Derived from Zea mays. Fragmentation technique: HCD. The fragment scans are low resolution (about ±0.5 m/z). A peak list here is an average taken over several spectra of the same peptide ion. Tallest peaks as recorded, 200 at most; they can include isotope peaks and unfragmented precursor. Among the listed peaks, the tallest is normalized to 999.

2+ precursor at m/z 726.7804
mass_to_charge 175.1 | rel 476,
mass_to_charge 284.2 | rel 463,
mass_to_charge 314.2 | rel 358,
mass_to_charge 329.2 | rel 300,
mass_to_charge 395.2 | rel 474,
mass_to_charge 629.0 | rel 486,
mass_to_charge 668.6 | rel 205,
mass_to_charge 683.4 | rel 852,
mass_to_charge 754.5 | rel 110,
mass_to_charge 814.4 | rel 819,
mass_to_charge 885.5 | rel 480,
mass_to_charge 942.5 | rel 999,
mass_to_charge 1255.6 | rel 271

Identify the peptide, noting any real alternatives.
1) VDS(+79.97)EGAMC(+57.02)GATFK	99%

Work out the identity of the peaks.
b(3)-H3PO4	284.2
y(3)	395.2
y(12)-H2O++	668.6
y(6)	683.4
y(7)	814.4
y(8)	885.5
y(9)	942.5
y(12)-H3PO4	1255.6

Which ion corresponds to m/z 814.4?
Peak at m/z 814.4, assigned y(7): the last 7 residues (MCGATFK), charge 1+.

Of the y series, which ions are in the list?
y3, y6, y7, y8 and y9.

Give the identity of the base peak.
m/z 942.5 is due to y(9), that is, the last 9 residues (GAMCGATFK), charge 1+.